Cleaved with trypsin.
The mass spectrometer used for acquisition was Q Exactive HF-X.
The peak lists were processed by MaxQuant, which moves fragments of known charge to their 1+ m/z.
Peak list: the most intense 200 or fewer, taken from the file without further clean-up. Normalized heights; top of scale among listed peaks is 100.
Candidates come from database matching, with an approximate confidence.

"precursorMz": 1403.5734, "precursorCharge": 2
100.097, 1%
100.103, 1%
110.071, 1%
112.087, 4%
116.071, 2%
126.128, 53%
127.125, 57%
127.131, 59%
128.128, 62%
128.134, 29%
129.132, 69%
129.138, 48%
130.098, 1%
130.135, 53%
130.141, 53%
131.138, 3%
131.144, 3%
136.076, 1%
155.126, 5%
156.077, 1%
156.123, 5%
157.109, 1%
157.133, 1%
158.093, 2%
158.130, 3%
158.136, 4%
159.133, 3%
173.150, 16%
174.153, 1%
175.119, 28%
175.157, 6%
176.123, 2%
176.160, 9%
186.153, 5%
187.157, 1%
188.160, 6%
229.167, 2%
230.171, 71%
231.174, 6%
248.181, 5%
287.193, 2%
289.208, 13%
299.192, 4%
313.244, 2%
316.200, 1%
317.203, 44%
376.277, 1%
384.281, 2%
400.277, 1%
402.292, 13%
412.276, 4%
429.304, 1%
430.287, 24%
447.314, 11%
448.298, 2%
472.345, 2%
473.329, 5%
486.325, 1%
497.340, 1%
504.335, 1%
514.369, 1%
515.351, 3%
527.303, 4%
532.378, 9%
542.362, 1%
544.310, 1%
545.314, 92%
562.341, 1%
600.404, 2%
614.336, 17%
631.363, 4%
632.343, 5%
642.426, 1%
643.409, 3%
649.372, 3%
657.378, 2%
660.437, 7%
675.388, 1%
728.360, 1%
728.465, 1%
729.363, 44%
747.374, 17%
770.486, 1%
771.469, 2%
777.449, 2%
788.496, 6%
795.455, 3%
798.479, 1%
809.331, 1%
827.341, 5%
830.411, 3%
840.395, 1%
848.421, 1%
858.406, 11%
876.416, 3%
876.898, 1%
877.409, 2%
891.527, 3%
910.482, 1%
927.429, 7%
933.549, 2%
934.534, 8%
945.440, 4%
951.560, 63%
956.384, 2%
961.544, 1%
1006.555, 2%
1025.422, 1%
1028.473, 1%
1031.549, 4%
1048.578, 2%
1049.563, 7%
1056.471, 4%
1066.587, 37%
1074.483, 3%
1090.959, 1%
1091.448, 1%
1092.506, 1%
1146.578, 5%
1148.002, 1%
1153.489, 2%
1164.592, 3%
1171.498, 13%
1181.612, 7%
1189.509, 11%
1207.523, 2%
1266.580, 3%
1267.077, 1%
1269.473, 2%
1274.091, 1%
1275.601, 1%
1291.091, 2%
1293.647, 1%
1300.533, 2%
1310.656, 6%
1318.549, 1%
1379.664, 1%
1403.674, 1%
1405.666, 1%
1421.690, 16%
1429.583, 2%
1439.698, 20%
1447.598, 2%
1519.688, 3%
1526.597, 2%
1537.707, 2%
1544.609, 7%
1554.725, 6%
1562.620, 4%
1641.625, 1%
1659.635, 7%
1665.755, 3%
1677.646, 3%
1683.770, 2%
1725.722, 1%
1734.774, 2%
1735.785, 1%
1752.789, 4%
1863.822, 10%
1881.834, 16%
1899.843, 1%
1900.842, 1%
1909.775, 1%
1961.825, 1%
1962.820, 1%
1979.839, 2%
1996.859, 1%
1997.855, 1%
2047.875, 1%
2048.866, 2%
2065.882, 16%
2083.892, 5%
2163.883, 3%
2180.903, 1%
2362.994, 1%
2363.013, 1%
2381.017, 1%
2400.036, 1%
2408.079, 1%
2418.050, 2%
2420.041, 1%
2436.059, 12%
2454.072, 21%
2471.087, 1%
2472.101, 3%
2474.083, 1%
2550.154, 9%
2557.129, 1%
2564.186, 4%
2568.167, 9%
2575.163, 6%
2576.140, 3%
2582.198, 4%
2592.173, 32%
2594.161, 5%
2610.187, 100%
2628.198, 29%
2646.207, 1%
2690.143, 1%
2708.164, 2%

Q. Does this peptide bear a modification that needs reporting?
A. Yes: a TMT 6/10/11-plex tag on the N-terminus, phosphorylation on S4, phosphorylation on S7 and a TMT 6/10/11-plex tag on K17.

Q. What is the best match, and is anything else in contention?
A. [TMT6plex]-SLDS[Phospho]DES[Phospho]EDEEDDYQQK[TMT6plex]R
How sure: almost certain, 99%
Other contenders: none close

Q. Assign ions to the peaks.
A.
112.09 → imm(R-NH3)
126.13 → reporter
127.13 → reporter
127.13 → reporter
128.13 → reporter
128.13 → reporter
129.13 → reporter
129.14 → reporter
130.14 → reporter
130.14 → reporter
131.14 → reporter
131.14 → reporter
136.08 → imm(Y)
157.11 → y1-H2O
158.09 → y1-NH3
175.12 → y1
176.12 → y1+i
230.17 → cleaved tag
231.17 → cleaved tag+i
289.21 → a1
317.20 → b1
402.29 → a2
412.28 → b2-H2O
430.29 → b2
486.33 → internal QK[TMT6plex]
514.37 → y2-H2O
515.35 → y2-NH3
527.30 → b3-H2O
532.38 → y2
545.31 → b3
614.34 → b4-H3PO4
642.43 → y3-H2O
643.41 → y3-NH3
660.44 → y3
729.36 → b5-H3PO4
770.49 → y4-H2O
771.47 → y4-NH3
777.45 → internal YQQK[TMT6plex]
788.50 → y4
809.33 → b5-H2O
827.34 → b5
858.41 → b6-H3PO4
876.90 → y12-H3PO4^2
934.53 → y5-NH3
951.56 → y5
956.38 → b6
1048.58 → y6-H2O
1049.56 → y6-NH3
1066.59 → y6
1164.59 → y7-NH3
1181.61 → y7
1269.47 → b9-H3PO4
1310.66 → y8
1421.69 → y9-H2O
1439.70 → y9
1537.71 → y10-NH3
1554.73 → y10
1665.76 → y11-H2O
1683.77 → y11
1752.79 → y12-H3PO4
1881.83 → y13-H3PO4
1996.86 → y14-H3PO4
1997.86 → y14-H3PO4+i